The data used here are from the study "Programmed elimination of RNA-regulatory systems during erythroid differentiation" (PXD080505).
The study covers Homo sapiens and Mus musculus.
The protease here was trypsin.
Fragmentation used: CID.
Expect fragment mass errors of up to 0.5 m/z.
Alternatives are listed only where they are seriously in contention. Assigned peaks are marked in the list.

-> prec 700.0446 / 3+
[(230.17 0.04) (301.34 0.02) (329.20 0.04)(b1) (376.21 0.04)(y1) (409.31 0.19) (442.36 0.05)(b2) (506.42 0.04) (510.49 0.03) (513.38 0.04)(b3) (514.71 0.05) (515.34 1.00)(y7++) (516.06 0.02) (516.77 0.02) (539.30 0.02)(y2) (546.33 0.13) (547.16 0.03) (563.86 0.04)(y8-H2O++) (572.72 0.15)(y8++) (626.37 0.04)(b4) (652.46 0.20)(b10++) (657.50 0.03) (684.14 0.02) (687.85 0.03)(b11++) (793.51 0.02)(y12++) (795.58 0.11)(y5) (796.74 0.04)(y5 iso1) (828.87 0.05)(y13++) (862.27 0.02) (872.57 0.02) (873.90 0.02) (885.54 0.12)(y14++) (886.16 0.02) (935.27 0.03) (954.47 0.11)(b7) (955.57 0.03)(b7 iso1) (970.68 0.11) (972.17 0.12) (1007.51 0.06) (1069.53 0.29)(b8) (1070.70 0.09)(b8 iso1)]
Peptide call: [TMT6plex]-VIAINVDDPDAANYK[TMT6plex] with a sodium ion in place of a proton (+21.982 Da) (unlocalised)
Probability: 90%
Observed mass: 2097.112 Da